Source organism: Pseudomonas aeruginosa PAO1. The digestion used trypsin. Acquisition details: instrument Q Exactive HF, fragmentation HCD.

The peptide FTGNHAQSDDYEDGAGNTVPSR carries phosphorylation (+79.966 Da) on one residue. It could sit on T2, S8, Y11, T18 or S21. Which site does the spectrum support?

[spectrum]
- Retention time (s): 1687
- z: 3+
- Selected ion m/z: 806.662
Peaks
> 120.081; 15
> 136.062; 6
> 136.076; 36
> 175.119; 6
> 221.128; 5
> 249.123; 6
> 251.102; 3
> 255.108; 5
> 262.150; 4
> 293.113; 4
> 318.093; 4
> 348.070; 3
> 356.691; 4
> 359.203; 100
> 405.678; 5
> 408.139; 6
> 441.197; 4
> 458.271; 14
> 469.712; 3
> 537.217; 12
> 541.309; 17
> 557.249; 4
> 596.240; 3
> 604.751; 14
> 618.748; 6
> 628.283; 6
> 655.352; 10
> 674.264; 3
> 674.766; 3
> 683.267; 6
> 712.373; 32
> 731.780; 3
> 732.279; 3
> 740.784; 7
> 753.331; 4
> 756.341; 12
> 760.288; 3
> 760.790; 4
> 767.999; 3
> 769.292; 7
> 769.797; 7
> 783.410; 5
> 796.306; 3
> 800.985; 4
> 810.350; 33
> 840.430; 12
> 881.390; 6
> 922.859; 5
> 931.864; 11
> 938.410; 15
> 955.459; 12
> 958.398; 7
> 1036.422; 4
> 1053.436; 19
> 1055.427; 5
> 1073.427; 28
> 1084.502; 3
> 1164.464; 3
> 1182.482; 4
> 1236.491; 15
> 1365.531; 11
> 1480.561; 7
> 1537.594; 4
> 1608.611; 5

The fragment evidence, y2 at 262.150, y3 at 359.203 and y4 at 458.271, agrees with T18 but not with S21. Looking at y7 at 810.350, y9 at 938.410 and y10 at 1053.436, the match is with T18, not with Y11. Agreement with y7 at 810.350, y9 at 938.410 and y10 at 1053.436 is found for T18 but not for S8. The modification is placed on T18, which gives FTGNHAQSDDYEDGAGNT[+79.9663]VPSR.

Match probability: 99%
Identified fragments: 120.08 [immonium F], 136.08 [immonium Y], 175.12 [y1], 221.13 [a2], 249.12 [b2], 262.15 [y2], 293.11 [int(YE)], 318.09 [int(SDD)], 356.69 [y7-H3PO4^2], 359.20 [y3], 405.68 [y7^2], 408.14 [int(DYE)], 441.20 [y8^2], 458.27 [y4], 469.71 [y9^2], 537.22 [b10^2], 541.31 [y5-H3PO4], 557.25 [b5], 618.75 [b11^2], 628.28 [b6], 655.35 [y6-H3PO4], 674.26 [b12-H2O^2], 674.77 [b12-H2O^2 M+1], 683.27 [b12^2], 712.37 [y7-H3PO4], 731.78 [b13-H2O^2], 732.28 [b13-H2O^2 M+1], 740.78 [b13^2], 753.33 [y6], 756.34 [b7], 760.29 [b14-H2O^2], 760.79 [b14-H2O^2 M+1], 769.29 [b14^2], 769.80 [b14^2 M+1], 783.41 [y8-H3PO4], 796.31 [b15-NH3^2], 800.99 [parent-NH3^3], 810.35 [y7], 840.43 [y9-H3PO4], 881.39 [y8], 922.86 [y17-NH3^2], 931.86 [b18-H3PO4^2], 938.41 [y9], 955.46 [y10-H3PO4], 958.40 [b9], 1053.44 [y10], 1073.43 [b10], 1084.50 [y11-H3PO4], 1164.46 [y11-H2O], 1182.48 [y11], 1236.49 [b11], 1365.53 [b12], 1480.56 [b13], 1537.59 [b14], 1608.61 [b15]